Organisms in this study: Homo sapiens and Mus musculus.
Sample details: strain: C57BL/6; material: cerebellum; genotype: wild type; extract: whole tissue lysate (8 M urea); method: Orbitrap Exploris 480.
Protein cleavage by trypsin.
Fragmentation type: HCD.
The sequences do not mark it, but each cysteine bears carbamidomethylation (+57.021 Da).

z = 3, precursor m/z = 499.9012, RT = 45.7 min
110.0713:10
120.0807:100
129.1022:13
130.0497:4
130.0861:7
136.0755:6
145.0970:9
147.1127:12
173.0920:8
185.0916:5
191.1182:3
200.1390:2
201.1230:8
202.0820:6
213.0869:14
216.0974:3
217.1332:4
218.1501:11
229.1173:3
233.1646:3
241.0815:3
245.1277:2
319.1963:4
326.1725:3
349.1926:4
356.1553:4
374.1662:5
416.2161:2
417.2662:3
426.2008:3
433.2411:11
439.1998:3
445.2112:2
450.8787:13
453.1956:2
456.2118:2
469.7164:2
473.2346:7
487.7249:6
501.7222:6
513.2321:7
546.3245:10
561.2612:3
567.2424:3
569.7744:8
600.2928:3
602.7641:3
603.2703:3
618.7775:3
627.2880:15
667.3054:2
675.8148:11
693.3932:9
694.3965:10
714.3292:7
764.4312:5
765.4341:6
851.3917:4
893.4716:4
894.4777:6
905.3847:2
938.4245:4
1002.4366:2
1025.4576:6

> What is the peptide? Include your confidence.
  FPDLSSHNNHMAK | 99%

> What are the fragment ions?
[(120.0807, "F immonium"), (627.2880, "y11++"), (213.0869, "internal PD"), (450.8787, "y12+++"), (129.1022, "y1-H2O"), (147.1127, "y1"), (218.1501, "y2"), (675.8148, "y12++"), (110.0713, "H immonium"), (569.7744, "y10++"), (201.1230, "y2-NH3"), (473.2346, "b4"), (714.3292, "y6"), (130.0861, "y1-NH3"), (513.2321, "y9++"), (1025.4576, "y9"), (185.0916, "internal PD-CO"), (217.1332, "a2"), (851.3917, "y7"), (938.4245, "y8"), (349.1926, "y3"), (618.7775, "y11-NH3++"), (229.1173, "internal DL"), (561.2612, "y10-NH3++"), (426.2008, "y7++"), (326.1725, "internal PDL"), (600.2928, "y5"), (667.3054, "y12-NH3++"), (469.7164, "y8++"), (200.1390, "y2-H2O"), (245.1277, "b2")]